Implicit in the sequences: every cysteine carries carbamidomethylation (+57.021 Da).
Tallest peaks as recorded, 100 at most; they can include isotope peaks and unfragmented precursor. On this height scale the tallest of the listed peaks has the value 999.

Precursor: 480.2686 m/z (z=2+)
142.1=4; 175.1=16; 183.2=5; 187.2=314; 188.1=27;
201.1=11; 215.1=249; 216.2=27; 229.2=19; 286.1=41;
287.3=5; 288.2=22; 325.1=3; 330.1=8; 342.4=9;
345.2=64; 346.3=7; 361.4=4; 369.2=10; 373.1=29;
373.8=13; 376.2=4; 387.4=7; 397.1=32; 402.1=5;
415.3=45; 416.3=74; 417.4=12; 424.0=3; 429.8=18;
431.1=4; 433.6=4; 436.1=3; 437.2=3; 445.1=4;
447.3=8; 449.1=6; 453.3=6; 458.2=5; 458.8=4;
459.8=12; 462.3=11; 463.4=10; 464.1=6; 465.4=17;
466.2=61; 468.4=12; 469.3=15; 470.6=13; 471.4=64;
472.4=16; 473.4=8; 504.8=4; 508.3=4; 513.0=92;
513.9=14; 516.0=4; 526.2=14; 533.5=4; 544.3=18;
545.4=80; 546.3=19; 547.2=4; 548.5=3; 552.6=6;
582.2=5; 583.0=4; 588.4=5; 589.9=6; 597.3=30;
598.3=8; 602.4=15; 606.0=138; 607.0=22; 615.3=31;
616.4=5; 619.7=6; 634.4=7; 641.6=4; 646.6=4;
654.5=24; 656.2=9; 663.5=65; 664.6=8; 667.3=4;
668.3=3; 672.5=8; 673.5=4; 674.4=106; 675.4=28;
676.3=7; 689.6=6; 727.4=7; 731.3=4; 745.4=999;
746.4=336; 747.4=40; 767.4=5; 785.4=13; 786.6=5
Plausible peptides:
1. TIAEEAGIR | very high
Mods: none | Theoretical neutral mass: 958.5084 Da | Precursor error: +14.9 ppm | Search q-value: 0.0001 | Precursor neutral mass: 958.523 Da
Ions assigned: 187.2 a2, 215.1 b2, 286.1 b3, 288.2 y2, 345.2 y3, 397.1 b4-H2O, 415.3 b4, 416.3 y4, 417.4 y4 13C, 471.4 parent-H2O^2+, 545.4 y5, 546.3 y5 13C, 597.3 b6-H2O, 598.3 b6-H2O 13C, 615.3 b6, 616.4 b6 13C, 674.4 y6, 675.4 y6 13C, 745.4 y7, 746.4 y7 13C

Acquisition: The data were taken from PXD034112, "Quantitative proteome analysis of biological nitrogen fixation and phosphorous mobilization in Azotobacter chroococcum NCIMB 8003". Digestion enzyme: trypsin. Spectra were recorded on Orbitrap Fusion using CID fragmentation. Fragment tolerance: 0.5 m/z.